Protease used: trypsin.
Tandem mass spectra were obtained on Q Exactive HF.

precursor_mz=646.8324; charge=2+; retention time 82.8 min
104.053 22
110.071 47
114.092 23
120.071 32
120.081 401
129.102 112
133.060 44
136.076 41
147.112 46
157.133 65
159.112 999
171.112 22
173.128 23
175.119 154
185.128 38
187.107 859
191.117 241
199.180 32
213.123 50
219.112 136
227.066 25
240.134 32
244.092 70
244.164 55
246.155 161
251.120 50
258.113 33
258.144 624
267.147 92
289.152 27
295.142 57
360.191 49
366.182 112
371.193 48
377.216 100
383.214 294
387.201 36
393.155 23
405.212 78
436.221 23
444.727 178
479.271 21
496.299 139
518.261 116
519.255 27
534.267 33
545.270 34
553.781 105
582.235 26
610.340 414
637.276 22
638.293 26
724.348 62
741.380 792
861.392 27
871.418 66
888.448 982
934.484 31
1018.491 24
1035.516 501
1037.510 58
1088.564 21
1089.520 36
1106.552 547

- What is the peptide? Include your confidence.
  SVAFFMNIHAR (99%)

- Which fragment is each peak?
  104.053: imm. M
110.071: imm. H
120.081: imm. F
159.112: a(2)
171.112: internal VA
175.119: y(1)
187.107: b(2)
191.117: internal AF-28
219.112: internal AF
240.134: b(3)-18
246.155: y(2)
258.144: b(3)
267.147: internal FF-28
295.142: internal FF
366.182: internal AFF
371.193: y(6)^2
377.216: a(4)
383.214: y(3)
387.201: b(4)-18
393.155: internal FMN
405.212: b(4)
444.727: y(7)^2
479.271: y(4)-17
496.299: y(4)
518.261: y(8)^2
534.267: b(5)-18
545.270: y(9)-17^2
553.781: y(9)^2
610.340: y(5)
724.348: y(6)-17
741.380: y(6)
871.418: y(7)-17
888.448: y(7)
1018.491: y(8)-17
1035.516: y(8)
1089.520: y(9)-17
1106.552: y(9)

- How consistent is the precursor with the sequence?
  The error is +0.5 ppm, given a calculated m/z of 646.8321.